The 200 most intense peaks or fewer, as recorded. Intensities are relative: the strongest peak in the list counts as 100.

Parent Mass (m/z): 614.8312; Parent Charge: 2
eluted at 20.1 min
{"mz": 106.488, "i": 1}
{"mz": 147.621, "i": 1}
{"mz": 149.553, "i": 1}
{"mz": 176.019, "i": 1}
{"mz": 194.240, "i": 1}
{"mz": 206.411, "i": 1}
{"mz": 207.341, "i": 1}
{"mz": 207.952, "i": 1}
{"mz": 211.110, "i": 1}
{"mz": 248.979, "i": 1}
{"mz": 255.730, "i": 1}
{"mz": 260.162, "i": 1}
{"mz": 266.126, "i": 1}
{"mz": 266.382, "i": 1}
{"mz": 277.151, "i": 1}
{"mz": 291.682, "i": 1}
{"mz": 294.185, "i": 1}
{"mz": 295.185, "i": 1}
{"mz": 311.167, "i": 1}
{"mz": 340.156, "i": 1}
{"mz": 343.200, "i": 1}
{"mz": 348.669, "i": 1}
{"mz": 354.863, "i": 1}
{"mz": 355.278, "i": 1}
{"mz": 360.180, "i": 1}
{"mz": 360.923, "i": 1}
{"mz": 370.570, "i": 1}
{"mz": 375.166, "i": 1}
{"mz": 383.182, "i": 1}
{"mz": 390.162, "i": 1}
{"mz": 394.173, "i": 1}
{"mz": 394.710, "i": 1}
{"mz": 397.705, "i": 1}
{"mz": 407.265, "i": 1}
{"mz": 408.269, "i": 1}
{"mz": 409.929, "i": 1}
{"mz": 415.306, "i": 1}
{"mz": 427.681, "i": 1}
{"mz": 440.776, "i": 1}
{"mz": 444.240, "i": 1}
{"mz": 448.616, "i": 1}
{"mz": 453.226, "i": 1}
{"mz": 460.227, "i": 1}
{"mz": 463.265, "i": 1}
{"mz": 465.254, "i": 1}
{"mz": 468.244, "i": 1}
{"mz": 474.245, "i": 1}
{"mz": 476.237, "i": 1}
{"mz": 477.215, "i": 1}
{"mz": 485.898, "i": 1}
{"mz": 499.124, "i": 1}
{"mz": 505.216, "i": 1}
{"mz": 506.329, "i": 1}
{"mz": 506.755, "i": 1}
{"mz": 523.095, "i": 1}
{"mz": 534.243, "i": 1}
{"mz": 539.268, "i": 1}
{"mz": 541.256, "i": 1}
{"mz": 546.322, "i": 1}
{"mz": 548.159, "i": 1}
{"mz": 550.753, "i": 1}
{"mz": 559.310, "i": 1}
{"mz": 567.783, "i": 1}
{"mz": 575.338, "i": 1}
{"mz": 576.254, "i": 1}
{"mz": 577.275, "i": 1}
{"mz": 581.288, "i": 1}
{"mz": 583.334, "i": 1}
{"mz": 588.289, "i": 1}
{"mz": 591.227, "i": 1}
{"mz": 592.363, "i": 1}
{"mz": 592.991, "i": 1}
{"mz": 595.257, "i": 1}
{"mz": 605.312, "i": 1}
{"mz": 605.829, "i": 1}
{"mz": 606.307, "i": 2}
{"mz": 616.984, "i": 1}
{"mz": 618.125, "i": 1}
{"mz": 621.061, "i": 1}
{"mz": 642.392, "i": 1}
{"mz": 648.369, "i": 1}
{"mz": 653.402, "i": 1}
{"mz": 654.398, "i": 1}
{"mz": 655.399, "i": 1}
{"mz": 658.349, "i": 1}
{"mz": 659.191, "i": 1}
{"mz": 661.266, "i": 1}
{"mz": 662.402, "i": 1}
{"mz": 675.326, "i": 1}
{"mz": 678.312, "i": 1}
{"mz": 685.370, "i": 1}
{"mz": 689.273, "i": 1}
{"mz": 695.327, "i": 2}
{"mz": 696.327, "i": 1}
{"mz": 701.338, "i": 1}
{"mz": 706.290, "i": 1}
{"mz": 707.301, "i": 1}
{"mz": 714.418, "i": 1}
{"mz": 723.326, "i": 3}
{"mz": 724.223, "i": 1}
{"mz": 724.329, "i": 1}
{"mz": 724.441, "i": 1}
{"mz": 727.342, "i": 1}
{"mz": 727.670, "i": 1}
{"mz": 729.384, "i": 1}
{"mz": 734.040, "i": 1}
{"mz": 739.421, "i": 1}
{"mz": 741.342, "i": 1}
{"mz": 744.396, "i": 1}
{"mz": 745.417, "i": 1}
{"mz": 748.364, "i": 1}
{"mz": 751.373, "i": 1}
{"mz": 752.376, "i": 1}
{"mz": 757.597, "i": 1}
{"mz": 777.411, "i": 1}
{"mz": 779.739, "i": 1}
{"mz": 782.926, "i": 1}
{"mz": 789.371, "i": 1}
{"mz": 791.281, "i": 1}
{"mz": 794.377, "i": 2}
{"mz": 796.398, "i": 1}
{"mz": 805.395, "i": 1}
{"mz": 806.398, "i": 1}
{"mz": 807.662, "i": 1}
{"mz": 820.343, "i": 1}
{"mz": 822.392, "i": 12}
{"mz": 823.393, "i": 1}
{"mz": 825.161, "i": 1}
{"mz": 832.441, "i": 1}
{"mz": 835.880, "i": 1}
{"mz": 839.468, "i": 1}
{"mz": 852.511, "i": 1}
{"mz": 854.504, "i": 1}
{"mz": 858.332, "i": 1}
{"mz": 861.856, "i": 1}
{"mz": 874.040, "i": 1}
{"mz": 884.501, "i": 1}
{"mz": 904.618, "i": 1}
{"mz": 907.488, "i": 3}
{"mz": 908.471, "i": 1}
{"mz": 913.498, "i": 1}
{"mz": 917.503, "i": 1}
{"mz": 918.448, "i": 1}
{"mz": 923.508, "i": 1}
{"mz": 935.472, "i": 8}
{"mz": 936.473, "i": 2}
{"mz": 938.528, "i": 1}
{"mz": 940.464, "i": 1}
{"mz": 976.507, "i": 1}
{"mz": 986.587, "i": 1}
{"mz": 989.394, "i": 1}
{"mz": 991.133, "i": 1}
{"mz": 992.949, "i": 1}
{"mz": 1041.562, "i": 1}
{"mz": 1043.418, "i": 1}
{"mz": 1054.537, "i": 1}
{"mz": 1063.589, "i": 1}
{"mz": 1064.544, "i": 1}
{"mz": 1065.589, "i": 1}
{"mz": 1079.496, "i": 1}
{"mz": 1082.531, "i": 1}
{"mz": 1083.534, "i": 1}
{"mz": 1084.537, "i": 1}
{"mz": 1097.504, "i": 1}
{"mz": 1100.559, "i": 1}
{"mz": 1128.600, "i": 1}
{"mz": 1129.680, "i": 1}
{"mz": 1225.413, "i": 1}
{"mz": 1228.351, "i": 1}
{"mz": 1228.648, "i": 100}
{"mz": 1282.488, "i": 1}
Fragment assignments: {"294.185": "y2", "407.265": "y3", "506.329": "y4", "653.402": "y5", "724.441": "y6", "852.511": "y7", "505.216": "b4", "576.254": "b5", "723.326": "b6", "822.392": "b7", "935.472": "b8", "468.244": "b8 2+", "1082.531": "b9", "277.151": "y2-NH3", "706.290": "b6-NH3", "918.448": "b8-NH3", "1064.544": "b9-H2O", "695.327": "a6", "605.829": "prec-H2O 2+", "606.307": "prec-NH3 2+", "1228.648": "prec", "295.185": "y2 isotope", "408.269": "y3 isotope", "696.327": "a6 isotope", "724.329": "b6 isotope", "823.393": "b7 isotope", "936.473": "b8 isotope", "1083.534": "b9 isotope", "1084.537": "b9 2nd isotope"}
Candidates, best first:
- M(+31.99)RGQAFVIFK (85%)
Modifications: dioxidation on M1
Chemical formula: C56H89N15O14S
Calculated monoisotopic mass: 1227.6434 Da
Mass error: +3.6 ppm
Explained intensity: 80%
Bond coverage: 7 of 9
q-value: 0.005
Observed mass: 1227.648 Da
Stretches of unproven order: M1-G3

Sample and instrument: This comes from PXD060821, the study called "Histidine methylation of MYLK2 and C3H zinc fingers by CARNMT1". The study's record names Caenorhabditis elegans and Homo sapiens. Conditions of this sample: strain: Flp-In T-REx 293 (HEK293-derived). The digesting enzyme was trypsin. These spectra were measured on timsTOF Pro.